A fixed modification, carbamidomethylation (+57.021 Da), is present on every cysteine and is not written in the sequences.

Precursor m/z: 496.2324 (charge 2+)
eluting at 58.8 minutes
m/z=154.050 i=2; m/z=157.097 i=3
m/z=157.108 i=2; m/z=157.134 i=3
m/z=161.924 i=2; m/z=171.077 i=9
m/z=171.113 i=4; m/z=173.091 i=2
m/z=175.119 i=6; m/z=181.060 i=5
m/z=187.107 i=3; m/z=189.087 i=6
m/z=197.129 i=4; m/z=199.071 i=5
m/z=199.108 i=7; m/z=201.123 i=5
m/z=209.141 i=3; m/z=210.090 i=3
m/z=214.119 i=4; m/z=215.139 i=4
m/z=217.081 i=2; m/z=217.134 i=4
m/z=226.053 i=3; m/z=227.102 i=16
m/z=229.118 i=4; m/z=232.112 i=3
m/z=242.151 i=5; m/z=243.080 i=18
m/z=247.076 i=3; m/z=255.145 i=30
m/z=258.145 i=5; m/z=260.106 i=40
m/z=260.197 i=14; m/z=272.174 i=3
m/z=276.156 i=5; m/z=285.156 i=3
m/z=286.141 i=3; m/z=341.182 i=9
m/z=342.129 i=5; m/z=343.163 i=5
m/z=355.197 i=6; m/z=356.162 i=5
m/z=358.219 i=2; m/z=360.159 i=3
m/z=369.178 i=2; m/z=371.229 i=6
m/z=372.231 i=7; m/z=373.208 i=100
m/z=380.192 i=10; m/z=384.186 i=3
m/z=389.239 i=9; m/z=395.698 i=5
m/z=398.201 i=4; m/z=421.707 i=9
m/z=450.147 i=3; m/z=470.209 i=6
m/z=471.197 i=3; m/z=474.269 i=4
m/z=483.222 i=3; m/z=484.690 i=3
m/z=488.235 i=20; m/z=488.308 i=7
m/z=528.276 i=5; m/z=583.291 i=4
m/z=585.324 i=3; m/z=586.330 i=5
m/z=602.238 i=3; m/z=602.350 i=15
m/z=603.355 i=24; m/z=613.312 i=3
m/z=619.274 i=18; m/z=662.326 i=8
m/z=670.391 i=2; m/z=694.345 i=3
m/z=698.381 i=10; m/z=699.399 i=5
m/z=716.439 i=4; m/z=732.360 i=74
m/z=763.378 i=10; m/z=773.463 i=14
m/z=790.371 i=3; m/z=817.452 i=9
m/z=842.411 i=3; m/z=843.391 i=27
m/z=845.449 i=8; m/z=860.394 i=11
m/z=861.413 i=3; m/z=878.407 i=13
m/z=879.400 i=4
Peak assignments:
- y2, 276.156
- y3, 373.208
- y4, 488.235
- y5, 619.274
- y6, 732.360
- b2, 260.106
- y2-H2O, 258.145
- y3-H2O, 355.197
- y7-H2O, 842.411
- y7-NH3, 843.391
- y7-H2O^2, 421.707
- b2-NH3, 243.080
- b3-NH3, 356.162
- a2, 232.112
- int PE-CO, 199.108
- int PE, 227.102
- int QL, 242.151
- int MD, 247.076
- int DPE, 342.129
- int LMD, 360.159
Candidate: MQLMDPEK
Estimated probability: 99%
Modified residues: none
Molecular formula: C41H70N10O14S2
Theoretical neutral mass: 990.4514 Da
Mass error: -1.2 ppm
Matched intensity: 48%
Backbone bonds with an ion: 5 of 7
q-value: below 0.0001
Protein match: Uncharacterized protein aq_1029 (aq_1029, O67138)
Position in protein: 1-8
Observed mass: 990.450 Da

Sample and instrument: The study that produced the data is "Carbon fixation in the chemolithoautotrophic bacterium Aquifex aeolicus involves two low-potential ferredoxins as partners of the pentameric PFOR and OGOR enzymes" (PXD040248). Source organism: Aquifex aeolicus. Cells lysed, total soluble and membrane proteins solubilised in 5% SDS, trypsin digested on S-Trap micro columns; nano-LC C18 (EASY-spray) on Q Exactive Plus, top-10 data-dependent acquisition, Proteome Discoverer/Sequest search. The sample: strain: VF5; material: cells; medium: SME mineral medium with thiosulfate under H2/CO2; time: late exponential phase; extract: total protein extract (5% SDS), S-Trap digestion. The digestion used trypsin. Peptide fragmentation: HCD.